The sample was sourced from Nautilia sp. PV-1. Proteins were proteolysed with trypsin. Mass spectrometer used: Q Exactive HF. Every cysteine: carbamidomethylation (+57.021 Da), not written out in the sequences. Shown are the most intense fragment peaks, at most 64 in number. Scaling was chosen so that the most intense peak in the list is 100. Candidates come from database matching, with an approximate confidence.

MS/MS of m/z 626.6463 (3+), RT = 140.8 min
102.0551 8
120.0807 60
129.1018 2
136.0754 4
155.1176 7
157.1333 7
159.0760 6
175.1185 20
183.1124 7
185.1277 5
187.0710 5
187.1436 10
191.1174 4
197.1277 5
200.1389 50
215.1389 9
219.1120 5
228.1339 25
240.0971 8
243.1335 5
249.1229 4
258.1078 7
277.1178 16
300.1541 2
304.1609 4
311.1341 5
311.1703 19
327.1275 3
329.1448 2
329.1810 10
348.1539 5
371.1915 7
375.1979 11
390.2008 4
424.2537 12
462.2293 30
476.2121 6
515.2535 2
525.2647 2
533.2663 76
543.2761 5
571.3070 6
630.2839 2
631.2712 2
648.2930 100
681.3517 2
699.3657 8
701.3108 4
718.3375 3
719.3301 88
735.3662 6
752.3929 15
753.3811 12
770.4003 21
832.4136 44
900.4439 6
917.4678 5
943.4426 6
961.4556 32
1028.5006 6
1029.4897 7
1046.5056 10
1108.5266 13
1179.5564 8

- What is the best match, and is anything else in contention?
  NLTIEQAFELADASAER
Confidence: confident
Other contenders: none close

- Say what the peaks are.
  175.1185 is y1, 304.1609 is y2, 375.1979 is y3, 462.2293 is y4, 533.2663 is y5, 648.2930 is y6, 719.3301 is y7, 832.4136 is y8, 961.4556 is y9, 1108.5266 is y10, 1179.5564 is y11, 228.1339 is b2, 329.1810 is b3, 571.3070 is b5, 699.3657 is b6, 770.4003 is b7, 917.4678 is b8, 1046.5056 is b9, 515.2535 is y5-H2O, 630.2839 is y6-H2O, 631.2712 is y6-NH3, 943.4426 is y9-H2O, 311.1703 is b3-H2O, 424.2537 is b4-H2O, 681.3517 is b6-H2O, 752.3929 is b7-H2O, 753.3811 is b7-NH3, 900.4439 is b8-NH3, 1028.5006 is b9-H2O, 1029.4897 is b9-NH3, 200.1389 is a2, 157.1333 is LA-CO internal, 159.0760 is AS internal, 185.1277 is LA internal, 187.0710 is AD internal, 187.1436 is LT-CO internal, 191.1174 is AF-CO internal, 197.1277 is LT-H2O internal, 215.1389 is LT internal, 219.1120 is AF internal, 240.0971 is EQ-H2O internal, 243.1335 is IE internal, 249.1229 is FE-CO internal, 258.1078 is EQ internal, 277.1178 is FE internal, 300.1541 is LAD internal, 311.1341 is EQA-H2O internal, 329.1448 is EQA internal, 348.1539 is AFE internal, 371.1915 is IEQ internal, 390.2008 is FEL internal, 476.2121 is EQAF internal, 102.0551 is Imm-E, 120.0807 is Imm-F

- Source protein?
  Aconitate hydratase B (acnB, B9L6J0, Nautilia profundicola), residues 582 to 598.

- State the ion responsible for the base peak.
  The signal at m/z 648.2930 corresponds to y6, namely the last 6 residues (DASAER), charge 1+.